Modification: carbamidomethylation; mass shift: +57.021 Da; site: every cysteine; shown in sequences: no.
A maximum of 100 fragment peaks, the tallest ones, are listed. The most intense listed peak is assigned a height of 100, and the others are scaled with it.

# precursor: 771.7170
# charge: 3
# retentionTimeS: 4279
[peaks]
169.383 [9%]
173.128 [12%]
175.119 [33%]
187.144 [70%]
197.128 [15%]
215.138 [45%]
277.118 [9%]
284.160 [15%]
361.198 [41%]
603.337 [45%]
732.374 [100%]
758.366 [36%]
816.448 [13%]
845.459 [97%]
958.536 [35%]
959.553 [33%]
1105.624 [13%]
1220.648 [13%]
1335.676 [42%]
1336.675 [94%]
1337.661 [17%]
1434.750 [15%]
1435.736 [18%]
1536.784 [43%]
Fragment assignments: 175.12 y1+ +R | 361.20 y2+ +W | 603.34 y3+ +K(gg) | 732.37 y4+ +E | 845.46 y5+ +L | 958.54 y6+ +L | 1105.62 y7+ +F | 1220.65 y8+ +D | 1335.68 y9+ +D | 1434.75 y10+ +V | 215.14 b2+ +LT | 197.13 b2-H2O+ | 284.16 b3-H2O+ | 187.14 a2+
ID: LTSSSSSQTVDDFLLEK(gg)WR
Posterior probability: 0.99
Modified residues: a diglycine remnant of ubiquitin on K17
Chemical formula: C100H157N27O36
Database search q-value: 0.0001
Protein match: Centrosomal protein of 164 kDa (Cep164, Q5DU05)
Location: 1326-1344
Organism: Mus musculus
Stretches of unproven order: L1-T2, S3-T9

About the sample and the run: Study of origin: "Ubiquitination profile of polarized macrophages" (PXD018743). Organism(s): Mus musculus. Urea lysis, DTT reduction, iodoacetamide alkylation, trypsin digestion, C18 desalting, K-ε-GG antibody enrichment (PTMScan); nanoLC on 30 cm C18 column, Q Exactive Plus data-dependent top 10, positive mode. Sample details: material: macrophages; treatment: vehicle (PBS); extract: K-ε-GG ubiquitin remnant peptide enrichment. For digestion, trypsin was used. Fragment ions were generated by HCD.